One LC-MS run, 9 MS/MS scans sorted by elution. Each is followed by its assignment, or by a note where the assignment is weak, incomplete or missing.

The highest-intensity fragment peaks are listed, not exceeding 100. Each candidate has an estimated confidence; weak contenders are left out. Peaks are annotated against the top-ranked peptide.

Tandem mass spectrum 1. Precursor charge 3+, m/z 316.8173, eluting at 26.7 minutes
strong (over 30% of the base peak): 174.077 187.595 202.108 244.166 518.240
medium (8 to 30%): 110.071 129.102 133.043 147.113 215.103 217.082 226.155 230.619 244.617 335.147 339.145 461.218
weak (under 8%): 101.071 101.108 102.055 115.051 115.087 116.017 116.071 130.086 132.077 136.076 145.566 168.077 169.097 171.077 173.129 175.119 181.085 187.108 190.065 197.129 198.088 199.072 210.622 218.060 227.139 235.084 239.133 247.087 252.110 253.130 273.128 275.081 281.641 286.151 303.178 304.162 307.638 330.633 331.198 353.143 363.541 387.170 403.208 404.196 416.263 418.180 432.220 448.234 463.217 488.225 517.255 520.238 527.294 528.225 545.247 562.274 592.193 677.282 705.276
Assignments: y1 +K (147.113), y2 +P (244.166), y3 +C(+57.02) (404.196), b5 (545.247), b5²⁺ (273.128), b6 +C(+57.02) (705.276), b6²⁺ (353.143), y1-H2O (129.102), y1-NH3 (130.086), y2-H2O (226.155), y2-NH3 (227.139), y3-NH3 (387.170), b5-NH3 (528.225), a5 (517.255), a6 (677.282), immonium Q (101.071), immonium K (101.108), immonium H (110.071), immonium C(cam) (133.043)
Shortlist:
* (-17.03)-QPHQAC(+57.02)PK - moderate, 80%

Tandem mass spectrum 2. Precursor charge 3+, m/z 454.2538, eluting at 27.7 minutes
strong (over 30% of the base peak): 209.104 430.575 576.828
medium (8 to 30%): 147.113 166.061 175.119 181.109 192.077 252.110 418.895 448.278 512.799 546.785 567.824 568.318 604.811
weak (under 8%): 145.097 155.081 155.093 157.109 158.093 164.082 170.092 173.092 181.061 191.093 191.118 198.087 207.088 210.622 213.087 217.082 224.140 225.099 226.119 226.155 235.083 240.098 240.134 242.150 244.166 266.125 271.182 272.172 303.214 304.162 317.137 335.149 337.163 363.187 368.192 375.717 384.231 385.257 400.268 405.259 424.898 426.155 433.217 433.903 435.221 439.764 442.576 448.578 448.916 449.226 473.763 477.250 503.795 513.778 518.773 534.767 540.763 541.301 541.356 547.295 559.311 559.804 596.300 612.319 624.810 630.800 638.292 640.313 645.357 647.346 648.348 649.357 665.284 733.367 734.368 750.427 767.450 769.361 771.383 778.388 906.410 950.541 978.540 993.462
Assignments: y1 +R (175.119), y3 +PL (385.257), y4 +R (541.356), y4²⁺ (271.182), y6 +PE (767.450), y6²⁺ (384.231), y7²⁺ +K (448.278), y8²⁺ +E (512.799), y9²⁺ +Q (576.828), y10²⁺ +H (645.357), y10³⁺ (430.575), b2 +AH (209.104), b3 +Q (337.163), y1-H2O (157.109), y1-NH3 (158.093), y6-NH3 (750.427), y6-NH3²⁺ (375.717), y7-NH3²⁺ (439.764), y8-H2O²⁺ (503.795), y9-H2O²⁺ (567.824), y9-NH3²⁺ (568.318), b2-H2O (191.093), a2 (181.109), prec-NH3³⁺ (448.578), KP internal (226.155), HQ internal (266.125), prec-NH3³⁺+i (448.916)
Shortlist:
* AHQEKPERPLR - very strong, 99%

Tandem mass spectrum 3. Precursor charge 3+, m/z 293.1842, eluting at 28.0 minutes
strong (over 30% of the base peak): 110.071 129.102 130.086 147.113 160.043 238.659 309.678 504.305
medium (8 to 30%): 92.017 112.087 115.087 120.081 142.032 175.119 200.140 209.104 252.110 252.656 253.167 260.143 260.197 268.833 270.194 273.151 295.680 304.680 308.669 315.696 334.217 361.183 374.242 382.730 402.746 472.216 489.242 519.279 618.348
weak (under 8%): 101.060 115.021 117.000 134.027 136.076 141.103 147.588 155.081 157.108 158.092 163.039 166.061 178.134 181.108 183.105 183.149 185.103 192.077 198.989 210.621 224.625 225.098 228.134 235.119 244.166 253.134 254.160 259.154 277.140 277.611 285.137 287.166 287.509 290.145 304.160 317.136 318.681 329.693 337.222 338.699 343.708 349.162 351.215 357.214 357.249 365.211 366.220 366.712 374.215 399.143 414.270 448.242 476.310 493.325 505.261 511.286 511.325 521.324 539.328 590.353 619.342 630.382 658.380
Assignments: y1 +K (147.113), y2 +L (260.197), y3 +N (374.242), y5²⁺ +PH (304.680), y6²⁺ +R (382.730), b2 +IR (270.194), b4 +PH (504.305), b4²⁺ (252.656), b5 +N (618.348), b5²⁺ (309.678), b6²⁺ +L (366.220), y1-H2O (129.102), y1-NH3 (130.086), y3-NH3 (357.214), y6-NH3²⁺ (374.215), b2-NH3 (253.167), b3-H2O²⁺ (175.119), a4 (476.310), a5 (590.353), prec-NH3³⁺ (287.509), PHN internal (349.162), RPHN internal (505.261), immonium H (110.071), immonium R-NH3 (112.087)
Shortlist:
* IRPHNLK - very strong, 98%

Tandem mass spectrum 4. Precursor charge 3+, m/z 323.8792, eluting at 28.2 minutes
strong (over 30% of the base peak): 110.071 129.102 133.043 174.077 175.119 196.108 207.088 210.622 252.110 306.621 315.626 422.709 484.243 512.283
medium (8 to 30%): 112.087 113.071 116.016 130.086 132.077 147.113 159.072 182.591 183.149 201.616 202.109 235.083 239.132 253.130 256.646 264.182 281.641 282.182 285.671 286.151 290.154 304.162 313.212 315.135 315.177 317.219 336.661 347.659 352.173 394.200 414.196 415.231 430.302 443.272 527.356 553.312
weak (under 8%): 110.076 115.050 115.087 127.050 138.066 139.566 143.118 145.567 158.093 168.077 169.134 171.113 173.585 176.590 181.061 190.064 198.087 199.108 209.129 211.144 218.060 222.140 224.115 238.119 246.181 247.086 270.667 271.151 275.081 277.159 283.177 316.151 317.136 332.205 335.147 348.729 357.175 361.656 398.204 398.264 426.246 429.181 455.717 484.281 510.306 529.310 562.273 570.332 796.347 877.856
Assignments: y1 +K (147.113), y2 +V (246.181), y3 +A (317.219), y4 +I (430.302), y5 +P (527.356), y5²⁺ (264.182), b3 +RTG (315.177), b3²⁺ (158.093), b4 +K (443.272), b4²⁺ (222.140), b5²⁺ +P (270.667), y1-H2O (129.102), y1-NH3 (130.086), b4-NH3 (426.246), immonium R-NH3 (112.087)
Shortlist:
* RTGKPIAVK - strong, 90%

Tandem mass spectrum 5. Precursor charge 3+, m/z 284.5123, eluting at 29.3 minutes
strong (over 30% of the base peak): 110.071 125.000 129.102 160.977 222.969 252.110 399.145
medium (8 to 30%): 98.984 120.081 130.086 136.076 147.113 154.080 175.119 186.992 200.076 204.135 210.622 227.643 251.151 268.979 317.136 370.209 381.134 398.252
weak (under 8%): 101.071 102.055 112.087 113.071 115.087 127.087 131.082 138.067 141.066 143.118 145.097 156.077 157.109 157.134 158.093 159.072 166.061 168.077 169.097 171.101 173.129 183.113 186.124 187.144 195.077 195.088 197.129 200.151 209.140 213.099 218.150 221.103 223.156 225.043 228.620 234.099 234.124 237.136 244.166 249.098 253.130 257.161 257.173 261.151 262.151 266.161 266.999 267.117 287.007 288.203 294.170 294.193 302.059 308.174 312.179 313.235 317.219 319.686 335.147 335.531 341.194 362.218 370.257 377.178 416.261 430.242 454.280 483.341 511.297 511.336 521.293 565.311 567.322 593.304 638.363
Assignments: y1 +K (147.113), y2 +G (204.135), y3 +H (341.194), y3²⁺ (171.101), y4 +L (454.280), y4²⁺ (227.643), y5 +G (511.297), b4 (398.252), b5 +L (511.336), y1-H2O (129.102), y1-NH3 (130.086), y2-H2O (186.124), a2 (200.151), a3 (313.235), a4 (370.257), a5 (483.341), immonium H (110.071), immonium R-NH3 (112.087)
Shortlist:
* RALGLHGK - strong, 95%

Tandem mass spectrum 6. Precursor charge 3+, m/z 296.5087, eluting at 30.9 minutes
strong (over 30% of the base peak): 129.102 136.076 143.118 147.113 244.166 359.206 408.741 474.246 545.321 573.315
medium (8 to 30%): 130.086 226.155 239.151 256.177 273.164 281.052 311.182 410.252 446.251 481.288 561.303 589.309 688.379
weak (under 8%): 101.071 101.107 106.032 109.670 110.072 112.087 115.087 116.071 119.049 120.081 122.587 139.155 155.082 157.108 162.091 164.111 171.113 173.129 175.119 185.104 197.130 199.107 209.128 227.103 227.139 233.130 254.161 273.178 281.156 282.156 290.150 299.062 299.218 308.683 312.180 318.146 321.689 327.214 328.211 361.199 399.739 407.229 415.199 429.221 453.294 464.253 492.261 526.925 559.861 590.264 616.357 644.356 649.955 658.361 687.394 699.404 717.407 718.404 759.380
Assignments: y1 +K (147.113), y2 +P (244.166), y2²⁺ (122.587), y3 +Y (407.229), y4 +G (464.253), y5 +P (561.303), y5²⁺ (281.156), y6 +R (717.407), y6²⁺ (359.206), y7²⁺ +V (408.741), b2 +AV (171.113), b3 +R (327.214), b3²⁺ (164.111), b5 +PG (481.288), b6 +Y (644.356), y1-H2O (129.102), y1-NH3 (130.086), y2-H2O (226.155), y2-NH3 (227.139), a2 (143.118), a3 (299.218), a5 (453.294), a6 (616.357), PG internal (155.082), RP internal (254.161), VR internal (256.177), RPG internal (311.182), PGY internal (318.146), VRPG internal (410.252), PGYP internal (415.199), RPGY internal (474.246), immonium K (101.107), immonium R-NH3 (112.087), immonium Y (136.076)
Shortlist:
* AVRPGYPK - very strong, 99%

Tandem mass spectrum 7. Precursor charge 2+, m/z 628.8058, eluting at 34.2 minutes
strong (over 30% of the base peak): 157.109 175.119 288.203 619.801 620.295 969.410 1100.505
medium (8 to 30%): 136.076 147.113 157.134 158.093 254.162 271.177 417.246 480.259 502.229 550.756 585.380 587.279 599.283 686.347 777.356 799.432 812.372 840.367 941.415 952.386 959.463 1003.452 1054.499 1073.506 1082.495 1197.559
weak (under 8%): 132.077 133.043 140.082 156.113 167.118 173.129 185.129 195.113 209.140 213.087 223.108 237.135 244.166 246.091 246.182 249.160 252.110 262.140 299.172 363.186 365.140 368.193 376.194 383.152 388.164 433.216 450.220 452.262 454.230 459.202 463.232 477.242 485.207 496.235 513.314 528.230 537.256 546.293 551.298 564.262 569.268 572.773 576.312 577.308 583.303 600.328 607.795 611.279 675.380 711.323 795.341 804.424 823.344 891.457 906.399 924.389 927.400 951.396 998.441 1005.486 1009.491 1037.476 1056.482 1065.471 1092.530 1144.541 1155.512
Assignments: y1 +R (175.119), y2 +L (288.203), y3 +E (417.246), y4 +E (546.293), y6 +AC(+57.02) (777.356), y7 +E (906.399), y8 +P (1003.452), y8²⁺ (502.229), y9 +P (1100.505), y9²⁺ (550.756), b2 +RP (254.162), b4 +PE (480.259), b5 +A (551.298), b6 +C(+57.02) (711.323), b7 +E (840.367), b8 +E (969.410), b8²⁺ (485.207), b9 +L (1082.495), y1-H2O (157.109), y1-NH3 (158.093), y2-NH3 (271.177), b2-NH3 (237.135), b4-NH3 (463.232), b7-NH3 (823.344), b8-H2O (951.396), b8-NH3 (952.386), b9-NH3 (1065.471), a4 (452.262), a7 (812.372), a8 (941.415), a9 (1054.499), prec-H2O²⁺ (619.801), prec-NH3²⁺ (620.295), PP-CO internal (167.118), PP internal (195.113), immonium C(cam) (133.043)
Shortlist:
* RPPEAC(+57.02)EELR - very strong, 99%

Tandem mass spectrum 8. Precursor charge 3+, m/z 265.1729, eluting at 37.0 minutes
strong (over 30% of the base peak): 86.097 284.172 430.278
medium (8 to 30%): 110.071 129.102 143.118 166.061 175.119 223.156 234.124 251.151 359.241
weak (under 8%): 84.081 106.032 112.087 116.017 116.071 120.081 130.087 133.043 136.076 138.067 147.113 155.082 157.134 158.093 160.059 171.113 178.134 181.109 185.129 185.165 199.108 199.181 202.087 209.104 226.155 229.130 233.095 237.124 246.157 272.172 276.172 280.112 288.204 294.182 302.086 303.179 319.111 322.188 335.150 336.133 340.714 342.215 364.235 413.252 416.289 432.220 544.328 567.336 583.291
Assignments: y1 +R (175.119), y2 +A (246.157), y3 +L (359.241), y4 +A (430.278), y5 +H (567.336), y5²⁺ (284.172), y6²⁺ +L (340.714), b3 +LLH (364.235), y1-NH3 (158.093), y2-NH3 (229.130), y3-NH3 (342.215), y4-NH3 (413.252), a2 (199.181), AL-CO internal (157.134), HA-CO internal (181.109), AL internal (185.129), HA internal (209.104), LH-CO internal (223.156), LH internal (251.151), LHA internal (322.188), immonium L/I (86.097), immonium H (110.071), immonium R-NH3 (112.087)
Shortlist:
* LLHALAR - very strong, 99%

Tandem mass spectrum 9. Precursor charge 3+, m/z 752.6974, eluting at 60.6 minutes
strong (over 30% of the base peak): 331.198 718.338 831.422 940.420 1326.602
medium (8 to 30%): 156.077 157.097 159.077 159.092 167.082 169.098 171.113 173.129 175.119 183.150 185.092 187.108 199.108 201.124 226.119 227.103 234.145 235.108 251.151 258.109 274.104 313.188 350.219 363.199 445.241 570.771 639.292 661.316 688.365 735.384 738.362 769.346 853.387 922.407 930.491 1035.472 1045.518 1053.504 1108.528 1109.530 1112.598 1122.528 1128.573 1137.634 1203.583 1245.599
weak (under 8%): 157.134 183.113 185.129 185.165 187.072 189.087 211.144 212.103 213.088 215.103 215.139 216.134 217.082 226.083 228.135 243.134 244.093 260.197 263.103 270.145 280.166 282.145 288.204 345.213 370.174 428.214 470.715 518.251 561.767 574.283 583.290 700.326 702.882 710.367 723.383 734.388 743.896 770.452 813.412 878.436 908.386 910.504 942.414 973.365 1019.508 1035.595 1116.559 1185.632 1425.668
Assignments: y2 +SK (234.145), y3 +P (331.198), y4 +N (445.241), y5 +E (574.283), y6 +S (661.316), y7 +G (718.338), y8 +L (831.422), y9 +V (930.491), y10 +D (1045.518), y11 +A (1116.559), y12 +S (1203.583), b2 +LH (251.151), b3 +V (350.219), b5 +C(+57.02)E (639.292), b6 +V (738.362), b7 +D (853.387), b8 +S (940.420), b8²⁺ (470.715), b9 +L (1053.504), b10²⁺ +S (570.771), b12 +AD (1326.602), b13 +V (1425.668), y2-H2O (216.134), y3-H2O (313.188), y3-H2O²⁺ (157.097), y4-NH3 (428.214), y7-H2O (700.326), y8-H2O (813.412), b8-H2O (922.407), b9-H2O²⁺ (518.251), b10-H2O (1122.528), b10-H2O²⁺ (561.767), a6 (710.367), SA internal (159.077), PS-H2O internal (167.082), LG internal (171.113), SL-CO internal (173.129), SL-H2O internal (183.113), PS internal (185.092), AD internal (187.072), VD-CO internal (187.108), SE-CO internal (189.087), SL internal (201.124), NP internal (212.103), VD internal (215.103), SE internal (217.082), EN-H2O internal (226.083), EN internal (244.093), SAD internal (274.104)
Shortlist:
* LHVC(+57.02)EVDSLSADVLGSENPSK - very strong, 99%

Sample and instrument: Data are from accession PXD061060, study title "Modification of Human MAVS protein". The sample material stems from Homo sapiens. Recorded for this sample: strain: HEK293; material: immunoprecipitated MAVS protein gel band; genotype: MAVS overexpression (plasmid transfection); time: 24 h after transfection; extract: MAVS immunoprecipitation, in-gel trypsin digest. Enzyme: trypsin. Peptides were fragmented with HCD and the spectra were recorded on Orbitrap Exploris 480.